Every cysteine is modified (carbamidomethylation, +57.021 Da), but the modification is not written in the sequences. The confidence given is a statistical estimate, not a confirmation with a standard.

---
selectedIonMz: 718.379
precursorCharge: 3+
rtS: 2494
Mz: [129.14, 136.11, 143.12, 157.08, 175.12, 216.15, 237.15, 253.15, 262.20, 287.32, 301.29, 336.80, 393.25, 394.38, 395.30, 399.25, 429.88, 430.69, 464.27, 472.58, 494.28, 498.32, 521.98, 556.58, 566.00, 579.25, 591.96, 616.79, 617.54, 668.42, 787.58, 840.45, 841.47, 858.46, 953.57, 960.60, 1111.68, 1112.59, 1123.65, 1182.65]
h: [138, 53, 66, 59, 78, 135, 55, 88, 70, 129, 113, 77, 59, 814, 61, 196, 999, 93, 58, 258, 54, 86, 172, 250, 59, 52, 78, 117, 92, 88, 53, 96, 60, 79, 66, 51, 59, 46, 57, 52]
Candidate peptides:
1. RVHAHADAIASALGDAVVHDK (confident, 99%)
Modifications: none; Elemental formula: C92H149N31O29; Calculated monoisotopic mass: 2152.1137 Da; Bonds covered: 11 of 20; Taxon: Mycolicibacterium smegmatis; Residues the ladder does not order: R1-H3, A6-D7, I9-A10, S11-L13, G14-D15, A16-V17, D20-K21
What each peak is: b8^2 (429.88); b7^2 (394.38); y11^2 or b11-H2O^2 (556.58); y3 (399.25); b10^2 (521.98); a1 or y1-H2O (129.14); b5^2 (301.29); y8 (840.45); y6 (668.42); y4 (498.32); b8 (858.46); y2 (262.20); b3 (393.25); b4 (464.27); b7 (787.58)

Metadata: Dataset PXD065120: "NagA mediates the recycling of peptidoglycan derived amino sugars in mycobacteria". Species: Mycolicibacterium smegmatis. The sample: material: whole cells; medium: Middlebrook 7H9; time: mid-exponential phase (OD600 0.8); genotype: wild type. Proteolytic enzyme: trypsin. The data come from Orbitrap Fusion. Expect fragment mass errors of up to 0.5 m/z.